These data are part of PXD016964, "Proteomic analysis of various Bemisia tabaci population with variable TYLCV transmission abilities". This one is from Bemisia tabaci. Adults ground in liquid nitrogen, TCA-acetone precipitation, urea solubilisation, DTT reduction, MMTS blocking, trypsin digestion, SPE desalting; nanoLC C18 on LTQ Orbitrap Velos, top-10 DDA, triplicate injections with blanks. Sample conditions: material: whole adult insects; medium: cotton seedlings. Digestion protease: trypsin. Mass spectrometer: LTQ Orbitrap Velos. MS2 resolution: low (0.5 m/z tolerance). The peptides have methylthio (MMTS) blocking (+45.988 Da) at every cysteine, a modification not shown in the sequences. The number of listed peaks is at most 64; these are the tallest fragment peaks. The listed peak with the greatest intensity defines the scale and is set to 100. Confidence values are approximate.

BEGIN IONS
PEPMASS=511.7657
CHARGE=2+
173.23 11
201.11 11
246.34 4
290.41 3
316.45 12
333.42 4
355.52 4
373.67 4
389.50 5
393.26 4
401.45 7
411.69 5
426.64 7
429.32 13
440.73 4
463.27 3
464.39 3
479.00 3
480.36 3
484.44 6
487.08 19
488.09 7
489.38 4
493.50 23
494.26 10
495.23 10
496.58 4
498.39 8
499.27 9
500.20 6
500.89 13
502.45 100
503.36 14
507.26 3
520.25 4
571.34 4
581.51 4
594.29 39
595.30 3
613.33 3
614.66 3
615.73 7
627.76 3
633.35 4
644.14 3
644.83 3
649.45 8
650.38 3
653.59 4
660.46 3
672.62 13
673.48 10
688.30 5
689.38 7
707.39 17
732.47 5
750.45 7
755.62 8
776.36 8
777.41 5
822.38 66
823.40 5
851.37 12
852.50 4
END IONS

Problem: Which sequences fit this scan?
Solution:
- SLDLSNFAR: 99%

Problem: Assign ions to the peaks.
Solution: y3 at 393.26, y4 at 507.26, y5 at 594.29, y6 at 707.39, y7 at 822.38, b2 at 201.11, b4 at 429.32, b7 at 777.41, y6-H2O at 689.38, b6-NH3 at 613.33, a2 at 173.23, p-H2O²⁺ at 502.45, y5+i at 595.30, y7+i at 823.40

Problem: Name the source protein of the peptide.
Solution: Ubiquitin thioesterase OTU (BEMITA_LOCUS14049, A0A9P0FAW6), residues 54 to 62.

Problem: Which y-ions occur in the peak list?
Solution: y3, y4, y5, y6 and y7.